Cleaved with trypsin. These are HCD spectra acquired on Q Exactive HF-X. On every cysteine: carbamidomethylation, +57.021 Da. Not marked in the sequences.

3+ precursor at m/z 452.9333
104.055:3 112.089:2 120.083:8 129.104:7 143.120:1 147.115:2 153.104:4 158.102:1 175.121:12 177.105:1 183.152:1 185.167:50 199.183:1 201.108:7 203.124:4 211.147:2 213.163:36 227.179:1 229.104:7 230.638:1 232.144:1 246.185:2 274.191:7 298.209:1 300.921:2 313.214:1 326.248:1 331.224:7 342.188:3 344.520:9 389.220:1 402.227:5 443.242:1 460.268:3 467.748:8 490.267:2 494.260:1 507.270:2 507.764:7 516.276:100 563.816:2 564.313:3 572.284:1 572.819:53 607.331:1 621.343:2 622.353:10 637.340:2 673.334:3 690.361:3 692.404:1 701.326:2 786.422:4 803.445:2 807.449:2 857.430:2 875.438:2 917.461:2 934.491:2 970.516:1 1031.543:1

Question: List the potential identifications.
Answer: LVIPMLTEERR
Match confidence: 99%
Competing matches: none

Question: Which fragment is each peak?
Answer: immonium M 104.055, immonium R-NH3 112.089, y1 175.121, internal IP-CO 183.152, a2 185.167, internal PM-CO 201.108, internal IP 211.147, b2 213.163, internal PM 229.104, y3^2+ 230.638, y2-H2O 313.214, b3 326.248, y2 331.224, internal IPM 342.188, y8^3+ 344.520, y6^2+ 402.227, y3-NH3 443.242, y3 460.268, y7^2+ 467.748, y8-H2O^2+ 507.270, y8-NH3^2+ 507.764, y8^2+ 516.276, y9-H2O^2+ 563.816, y9-H2O^2+ 13C 564.313, y4-NH3 572.284, y9^2+ 572.819, y10^2+ 622.353, y5-NH3 673.334, y5 690.361, internal PMLTEE 701.326, y6-NH3 786.422, y6 803.445, y7-NH3 917.461, y7 934.491, y8 1031.543